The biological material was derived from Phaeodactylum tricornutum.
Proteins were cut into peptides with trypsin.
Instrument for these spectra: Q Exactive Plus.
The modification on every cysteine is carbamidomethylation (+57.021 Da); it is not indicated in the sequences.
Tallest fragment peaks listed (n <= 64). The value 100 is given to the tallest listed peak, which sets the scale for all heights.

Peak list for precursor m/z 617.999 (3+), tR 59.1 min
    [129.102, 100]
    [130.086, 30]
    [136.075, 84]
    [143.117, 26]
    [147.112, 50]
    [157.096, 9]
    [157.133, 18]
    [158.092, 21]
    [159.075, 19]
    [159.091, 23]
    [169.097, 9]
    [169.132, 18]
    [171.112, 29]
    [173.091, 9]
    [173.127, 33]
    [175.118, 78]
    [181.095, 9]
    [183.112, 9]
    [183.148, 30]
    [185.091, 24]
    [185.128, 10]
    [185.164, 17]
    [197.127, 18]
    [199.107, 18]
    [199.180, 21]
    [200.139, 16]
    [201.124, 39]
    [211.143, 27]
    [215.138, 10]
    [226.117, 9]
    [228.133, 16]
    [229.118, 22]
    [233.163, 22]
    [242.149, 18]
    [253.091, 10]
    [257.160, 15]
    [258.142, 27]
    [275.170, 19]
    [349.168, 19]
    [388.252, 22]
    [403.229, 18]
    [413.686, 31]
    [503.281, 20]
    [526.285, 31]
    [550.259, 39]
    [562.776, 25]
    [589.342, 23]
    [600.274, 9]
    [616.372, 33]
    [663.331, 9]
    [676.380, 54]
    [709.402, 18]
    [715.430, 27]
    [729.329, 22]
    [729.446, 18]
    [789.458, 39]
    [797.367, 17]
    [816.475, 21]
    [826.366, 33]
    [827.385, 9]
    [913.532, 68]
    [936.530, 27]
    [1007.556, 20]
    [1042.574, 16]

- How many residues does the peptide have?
  16 residues.

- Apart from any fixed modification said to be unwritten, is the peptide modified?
  No, none.

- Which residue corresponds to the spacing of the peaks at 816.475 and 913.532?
  The peaks are 97.057 apart, matching proline (P) with residue mass 97.053.

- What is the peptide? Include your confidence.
  LPTVDHFEPSLLDLQK
Conf.: 99%

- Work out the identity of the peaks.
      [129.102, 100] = y1-H2O
    [130.086, 30] = y1-NH3
    [136.075, 84] = unknown
    [143.117, 26] = unknown
    [147.112, 50] = y1
    [157.096, 9] = unknown
    [157.133, 18] = unknown
    [158.092, 21] = unknown
    [159.075, 19] = unknown
    [159.091, 23] = unknown
    [169.097, 9] = unknown
    [169.132, 18] = unknown
    [171.112, 29] = unknown
    [173.091, 9] = unknown
    [173.127, 33] = unknown
    [175.118, 78] = unknown
    [181.095, 9] = unknown
    [183.112, 9] = unknown
    [183.148, 30] = a2
    [185.091, 24] = unknown
    [185.128, 10] = unknown
    [185.164, 17] = unknown
    [197.127, 18] = unknown
    [199.107, 18] = unknown
    [199.180, 21] = unknown
    [200.139, 16] = unknown
    [201.124, 39] = unknown
    [211.143, 27] = b2
    [215.138, 10] = unknown
    [226.117, 9] = unknown
    [228.133, 16] = unknown
    [229.118, 22] = unknown
    [233.163, 22] = unknown
    [242.149, 18] = unknown
    [253.091, 10] = unknown
    [257.160, 15] = y2-H2O
    [258.142, 27] = y2-NH3
    [275.170, 19] = y2
    [349.168, 19] = unknown
    [388.252, 22] = y3
    [403.229, 18] = unknown
    [413.686, 31] = unknown
    [503.281, 20] = y4
    [526.285, 31] = b5
    [550.259, 39] = internal PTVDH
    [562.776, 25] = unknown
    [589.342, 23] = unknown
    [600.274, 9] = unknown
    [616.372, 33] = unknown
    [663.331, 9] = unknown
    [676.380, 54] = unknown
    [709.402, 18] = unknown
    [715.430, 27] = unknown
    [729.329, 22] = unknown
    [729.446, 18] = y6
    [789.458, 39] = unknown
    [797.367, 17] = unknown
    [816.475, 21] = y7
    [826.366, 33] = unknown
    [827.385, 9] = unknown
    [913.532, 68] = y8
    [936.530, 27] = unknown
    [1007.556, 20] = unknown
    [1042.574, 16] = y9